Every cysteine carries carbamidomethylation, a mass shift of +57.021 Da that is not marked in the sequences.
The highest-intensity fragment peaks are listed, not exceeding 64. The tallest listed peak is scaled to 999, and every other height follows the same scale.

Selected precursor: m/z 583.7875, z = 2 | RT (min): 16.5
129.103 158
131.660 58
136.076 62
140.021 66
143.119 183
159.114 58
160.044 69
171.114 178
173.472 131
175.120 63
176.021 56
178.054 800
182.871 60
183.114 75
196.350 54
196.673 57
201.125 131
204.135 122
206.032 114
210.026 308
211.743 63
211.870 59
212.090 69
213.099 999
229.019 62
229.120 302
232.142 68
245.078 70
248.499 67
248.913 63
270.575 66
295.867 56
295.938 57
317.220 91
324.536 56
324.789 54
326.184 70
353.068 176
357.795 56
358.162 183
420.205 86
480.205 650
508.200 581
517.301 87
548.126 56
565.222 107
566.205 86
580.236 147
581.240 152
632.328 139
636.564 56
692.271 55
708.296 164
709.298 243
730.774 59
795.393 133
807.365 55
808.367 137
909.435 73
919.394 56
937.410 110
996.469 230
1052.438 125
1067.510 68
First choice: VASNYDAEIGK
Confidence: fairly confident, 90%
Elemental formula: C50H79N13O19
Share of listed intensity explained: 17%
Precursor neutral mass: 1165.560 Da
Peptide ends: one end was not made by the enzyme
Order not fixed by the main ion series: A7-E8, G10-K11
Marked peaks:
129.103 158 y1-H2O
131.660 58 unassigned
136.076 62 imm Y
140.021 66 unassigned
143.119 183 a2
159.114 58 unassigned
160.044 69 unassigned
171.114 178 b2
173.472 131 unassigned
175.120 63 unassigned
176.021 56 unassigned
178.054 800 unassigned
182.871 60 unassigned
183.114 75 unassigned
196.350 54 unassigned
196.673 57 unassigned
201.125 131 unassigned
204.135 122 y2
206.032 114 unassigned
210.026 308 unassigned
211.743 63 unassigned
211.870 59 unassigned
212.090 69 unassigned
213.099 999 unassigned
229.019 62 unassigned
229.120 302 unassigned
232.142 68 unassigned
245.078 70 unassigned
248.499 67 unassigned
248.913 63 unassigned
270.575 66 unassigned
295.867 56 unassigned
295.938 57 unassigned
317.220 91 y3
324.536 56 unassigned
324.789 54 unassigned
326.184 70 unassigned
353.068 176 unassigned
357.795 56 unassigned
358.162 183 unassigned
420.205 86 unassigned
480.205 650 unassigned
508.200 581 unassigned
517.301 87 y5
548.126 56 unassigned
565.222 107 unassigned
566.205 86 unassigned
580.236 147 unassigned
581.240 152 unassigned
632.328 139 y6
636.564 56 unassigned
692.271 55 unassigned
708.296 164 unassigned
709.298 243 unassigned
730.774 59 unassigned
795.393 133 y7
807.365 55 unassigned
808.367 137 unassigned
909.435 73 y8
919.394 56 unassigned
937.410 110 unassigned
996.469 230 y9
1052.438 125 unassigned
1067.510 68 y10

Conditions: Sample origin: Candidatus Kuenenia stuttgartensis. Cell extract of the anammox bacterium Kuenenia stuttgartiensis strain CSTR1 was separated by size exclusion chromatography into 0.5 mL fractions. Each fraction and the crude extract were analysed by shotgun proteomics to map protein elution profiles. Sample conditions: run type: fraction series; strain: CSTR1; material: cell extract; extract: size exclusion fraction F17 (0.5 mL); fraction: F17. Enzyme used for proteolysis: trypsin. The fragmentation method was HCD, and the measurements were made on Orbitrap Fusion.